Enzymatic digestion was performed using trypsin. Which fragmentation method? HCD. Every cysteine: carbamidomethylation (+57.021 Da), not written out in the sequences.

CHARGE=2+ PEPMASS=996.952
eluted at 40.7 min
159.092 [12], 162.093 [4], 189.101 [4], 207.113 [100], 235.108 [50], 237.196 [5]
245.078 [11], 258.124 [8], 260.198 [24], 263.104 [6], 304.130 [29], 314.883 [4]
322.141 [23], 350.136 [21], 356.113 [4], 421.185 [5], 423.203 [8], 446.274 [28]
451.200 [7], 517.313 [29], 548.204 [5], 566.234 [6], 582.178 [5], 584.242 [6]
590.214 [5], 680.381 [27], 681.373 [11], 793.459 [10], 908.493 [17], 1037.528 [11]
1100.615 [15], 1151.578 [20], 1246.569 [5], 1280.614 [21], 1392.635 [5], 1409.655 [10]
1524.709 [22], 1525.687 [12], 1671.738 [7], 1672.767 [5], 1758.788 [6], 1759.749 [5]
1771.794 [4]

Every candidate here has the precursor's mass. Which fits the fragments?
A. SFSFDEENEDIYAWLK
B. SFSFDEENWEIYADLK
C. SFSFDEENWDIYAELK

A fits best.

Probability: 99%
Annotated peaks: 207.113 = a_2 | 235.108 = b_2 | 304.130 = b_3-H2O | 517.313 = y_4 | 446.274 = y_3 | 680.381 = y_5 | 260.198 = y_2 | 322.141 = b_3 | 1524.709 = y_12 | 350.136 = int(SFD) | 1280.614 = y_10 | 1151.578 = y_9 | 908.493 = y_7 | 159.092 = Imm-W | 245.078 = int(DE) | 1037.528 = y_8 | 1409.655 = y_11 | 793.459 = y_6 | 258.124 = int(AW) | 451.200 = b_4-H2O | 1671.738 = y_13 | 263.104 = int(FD) | 566.234 = b_5-H2O | 584.242 = b_5 | 1758.788 = y_14 | 421.185 = int(YAW) | 1392.635 = y_11-NH3